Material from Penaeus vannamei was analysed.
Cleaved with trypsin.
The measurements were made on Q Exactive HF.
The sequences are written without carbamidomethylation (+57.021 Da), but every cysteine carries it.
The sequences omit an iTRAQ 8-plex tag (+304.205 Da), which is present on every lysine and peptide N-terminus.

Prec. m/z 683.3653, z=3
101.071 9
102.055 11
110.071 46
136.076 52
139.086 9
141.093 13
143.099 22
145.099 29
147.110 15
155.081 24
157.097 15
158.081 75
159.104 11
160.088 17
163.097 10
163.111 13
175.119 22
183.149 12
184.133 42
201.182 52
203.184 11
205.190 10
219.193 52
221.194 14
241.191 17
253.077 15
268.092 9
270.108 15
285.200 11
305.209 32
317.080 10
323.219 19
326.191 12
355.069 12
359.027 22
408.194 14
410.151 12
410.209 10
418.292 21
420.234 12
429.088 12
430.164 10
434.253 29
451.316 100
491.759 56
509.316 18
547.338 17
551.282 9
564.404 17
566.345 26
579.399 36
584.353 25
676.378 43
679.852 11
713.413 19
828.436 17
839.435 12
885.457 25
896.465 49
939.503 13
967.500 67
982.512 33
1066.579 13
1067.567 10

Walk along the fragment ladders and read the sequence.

At charge 3+, a precursor m/z of 683.3653 gives a neutral mass of 2047.074 Da.

In the y series, reading runs from the C-terminus and begins at water plus a proton (19.018):
y1 451.316: +432.298 = K(+304.21)
y2 566.345: +115.029 = D
y3 713.413: +147.068 = F
y4 828.436: +115.023 = a mass that would fit D
y5 885.457: +57.021 = G
y6 982.512: +97.055 = P
MH+ minus the last y ion: 1065.57 = an unread stretch

b ladder from the N-terminus, baseline proton = 1.007:
b1 434.253: +433.246 = E with the terminal +304.21
b2 547.338: +113.085 = L/I
b3 676.378: +129.040 = E
b4 839.435: +163.057 = Y
b5 896.465: +57.030 = G
b6 967.500: +71.035 = A

The complement of y 982.512 lies 99.08 from b 967.500: V

Combined: ELEYGAVPG(115.023 Da)FDK. These steps give only the mass of each gap. Leu and Ile weigh the same, so both are written L.

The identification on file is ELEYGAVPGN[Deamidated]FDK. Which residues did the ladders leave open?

115.023: N[Deamidated], 115.027 by calculation
Its calculated mass is 2047.072 Da, and the precursor gives 2047.074.

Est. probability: 0.99
Fragment matches: 451.316 y1, 566.345 y2, 713.413 y3, 828.436 y4, 885.457 y5, 982.512 y6, 491.759 y6²⁺, 434.253 b1, 547.338 b2, 676.378 b3, 839.435 b4, 896.465 b5, 967.500 b6, 939.503 a6, 270.108 internal-PGN[Deamidated], 102.055 immonium E, 136.076 immonium Y, 305.209 intact tag